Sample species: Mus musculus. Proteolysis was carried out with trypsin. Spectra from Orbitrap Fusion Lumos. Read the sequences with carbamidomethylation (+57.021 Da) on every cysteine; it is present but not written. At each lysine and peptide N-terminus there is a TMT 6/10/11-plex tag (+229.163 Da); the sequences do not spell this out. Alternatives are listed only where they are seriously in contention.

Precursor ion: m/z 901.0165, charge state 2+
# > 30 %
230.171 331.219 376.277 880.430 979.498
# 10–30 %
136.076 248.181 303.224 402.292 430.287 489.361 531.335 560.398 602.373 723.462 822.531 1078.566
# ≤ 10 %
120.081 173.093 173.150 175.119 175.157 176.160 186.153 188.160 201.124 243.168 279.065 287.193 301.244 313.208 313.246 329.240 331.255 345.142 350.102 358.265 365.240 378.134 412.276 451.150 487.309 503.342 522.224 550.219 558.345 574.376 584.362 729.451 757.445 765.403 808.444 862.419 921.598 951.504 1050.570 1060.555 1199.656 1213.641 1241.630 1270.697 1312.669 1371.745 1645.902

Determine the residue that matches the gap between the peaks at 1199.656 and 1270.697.
Measured gap 71.041 versus residue mass 71.037: a match to alanine (A).

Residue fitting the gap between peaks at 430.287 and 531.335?
The gap comes to 101.048. The residue that fits is threonine (T), residue mass 101.048.

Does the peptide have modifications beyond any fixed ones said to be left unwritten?
Yes. Mods: dioxidation on M5.

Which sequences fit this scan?
TVTAM[Dioxidation]DVVYALK
Match probability: 90%

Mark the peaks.
ion	m/z
Y immonium	136.076
internal-TA	173.093
internal-VT	201.124
tag ion	230.171
internal-M[Dioxidation]D	279.065
a1	303.224
b1	331.219
internal-AM[Dioxidation]D	350.102
y1-H2O	358.265
y1	376.277
internal-M[Dioxidation]DV	378.134
a2	402.292
b2-H2O	412.276
b2	430.287
internal-TAM[Dioxidation]D	451.150
y2	489.361
a3	503.342
b3	531.335
y3	560.398
a4	574.376
b4-H2O	584.362
b4	602.373
y4	723.462
b5	765.403
y5	822.531
b6-H2O	862.419
b6	880.430
y6	921.598
a7	951.504
b7	979.498
a8	1050.570
b8-H2O	1060.555
b8	1078.566
y8	1199.656
a9	1213.641
b9	1241.630
y9	1270.697
b10	1312.669
y10	1371.745